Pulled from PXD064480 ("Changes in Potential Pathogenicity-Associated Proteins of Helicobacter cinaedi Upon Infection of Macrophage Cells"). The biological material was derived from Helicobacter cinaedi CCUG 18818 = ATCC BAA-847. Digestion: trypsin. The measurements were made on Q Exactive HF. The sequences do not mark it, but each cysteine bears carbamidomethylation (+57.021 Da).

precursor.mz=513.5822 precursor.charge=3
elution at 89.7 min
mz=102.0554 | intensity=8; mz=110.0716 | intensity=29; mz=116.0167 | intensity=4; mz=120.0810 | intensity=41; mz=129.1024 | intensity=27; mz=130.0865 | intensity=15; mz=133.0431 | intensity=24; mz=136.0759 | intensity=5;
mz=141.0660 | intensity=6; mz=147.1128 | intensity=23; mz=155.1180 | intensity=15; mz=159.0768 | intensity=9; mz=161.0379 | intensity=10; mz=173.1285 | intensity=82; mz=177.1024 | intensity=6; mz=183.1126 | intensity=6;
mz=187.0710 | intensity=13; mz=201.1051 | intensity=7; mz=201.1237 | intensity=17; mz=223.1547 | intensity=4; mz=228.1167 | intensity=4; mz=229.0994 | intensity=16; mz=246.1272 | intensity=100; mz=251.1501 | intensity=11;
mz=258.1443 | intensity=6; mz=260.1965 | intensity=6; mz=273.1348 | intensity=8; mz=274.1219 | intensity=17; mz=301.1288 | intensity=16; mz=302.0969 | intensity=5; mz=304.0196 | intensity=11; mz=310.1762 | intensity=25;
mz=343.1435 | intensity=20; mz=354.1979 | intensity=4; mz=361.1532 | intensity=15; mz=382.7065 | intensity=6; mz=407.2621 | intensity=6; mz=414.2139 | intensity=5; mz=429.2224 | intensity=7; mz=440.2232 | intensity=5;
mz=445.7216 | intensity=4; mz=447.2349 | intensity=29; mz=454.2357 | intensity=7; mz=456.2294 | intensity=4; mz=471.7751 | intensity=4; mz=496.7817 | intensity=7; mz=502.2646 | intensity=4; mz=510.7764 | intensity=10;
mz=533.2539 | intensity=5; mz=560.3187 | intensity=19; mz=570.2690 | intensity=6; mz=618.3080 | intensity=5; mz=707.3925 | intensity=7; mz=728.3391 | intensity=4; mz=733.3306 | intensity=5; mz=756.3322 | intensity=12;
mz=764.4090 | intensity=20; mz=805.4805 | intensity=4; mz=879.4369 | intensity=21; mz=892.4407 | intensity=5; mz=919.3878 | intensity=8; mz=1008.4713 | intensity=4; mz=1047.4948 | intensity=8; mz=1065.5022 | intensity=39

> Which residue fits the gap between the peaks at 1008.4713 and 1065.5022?
The separation is 57.0309, consistent with glycine (G) at residue mass 57.0215.

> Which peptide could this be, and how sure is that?
CLSIGEDGFLHYK
Estimated probability: 0.99

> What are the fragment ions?
102.0554 (E immonium) | 110.0716 (H immonium) | 120.0810 (F immonium) | 129.1024 (y1-H2O) | 130.0865 (y1-NH3) | 133.0431 (a1) | 136.0759 (Y immonium) | 147.1128 (y1) | 159.0768 (int(GE-CO)) | 173.1285 (int(LS-CO)) | 183.1126 (int(LS-H2O)) | 187.0710 (int(GE)) | 201.1237 (int(LS)) | 223.1547 (int(LH-CO)) | 246.1272 (a2) | 251.1501 (int(LH)) | 258.1443 (int(SIG)) | 273.1348 (int(HY-CO)) | 274.1219 (b2) | 301.1288 (int(HY)) | 302.0969 (int(GED)) | 310.1762 (y2) | 343.1435 (b3-H2O) | 354.1979 (y5++) | 361.1532 (b3) | 382.7065 (y6++) | 414.2139 (int(LHY)) | 429.2224 (y3-H2O) | 440.2232 (y7++) | 447.2349 (y3) | 456.2294 (b4-H2O) | 533.2539 (y9++) | 560.3187 (y4) | 707.3925 (y5) | 764.4090 (y6) | 879.4369 (y7) | 1008.4713 (y8) | 1047.4948 (y9-H2O) | 1065.5022 (y9)

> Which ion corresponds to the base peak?
m/z 246.1272: a2, the first 2 residues (CL), charge 1+, minus CO.